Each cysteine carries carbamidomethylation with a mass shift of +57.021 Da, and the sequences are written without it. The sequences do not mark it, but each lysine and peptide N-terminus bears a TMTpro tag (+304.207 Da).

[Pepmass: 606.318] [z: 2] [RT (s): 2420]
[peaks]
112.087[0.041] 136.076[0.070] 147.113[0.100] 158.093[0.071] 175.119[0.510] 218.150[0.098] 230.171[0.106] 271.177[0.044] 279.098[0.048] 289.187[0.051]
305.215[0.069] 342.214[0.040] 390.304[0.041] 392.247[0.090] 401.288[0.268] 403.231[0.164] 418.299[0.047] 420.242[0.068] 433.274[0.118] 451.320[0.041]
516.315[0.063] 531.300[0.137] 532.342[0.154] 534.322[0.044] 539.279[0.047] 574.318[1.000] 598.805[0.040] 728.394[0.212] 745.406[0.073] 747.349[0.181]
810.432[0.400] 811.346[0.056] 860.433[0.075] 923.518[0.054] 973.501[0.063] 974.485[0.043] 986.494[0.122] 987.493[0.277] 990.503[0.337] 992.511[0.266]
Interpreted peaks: 574.318 [prec-CH4SO^2] | 175.119 [y1] | 401.288 [y3] | 728.394 [y6-CH4SO] | 747.349 [b4-CH4SO] | 392.247 [a1] | 860.433 [b5-CH4SO] | 158.093 [y1-NH3] | 305.215 [intact tag] | 420.242 [b1] | 516.315 [y4] | 811.346 [b4] | 539.279 [a2] | 271.177 [y2-NH3] | 112.087 [immonium R-NH3]
Top hit: DM(+15.99)EDLLR (very high, 98%)
PTMs: oxidation on M2; Molecular formula: C44[13C]7H87N11[15N]2O18S; Theoretical neutral mass: 1210.6188 Da; Explained intensity: 49%; Cleavages seen: 4 of 6; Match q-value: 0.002; Protein's organism: Homo sapiens

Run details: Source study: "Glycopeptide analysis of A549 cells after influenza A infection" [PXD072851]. Experimental condition: organism: Homo sapiens; influenza A virus; strain: A549; material: cells; fraction: F13. The peptides result from digestion with trypsin. Fragmentation method: HCD.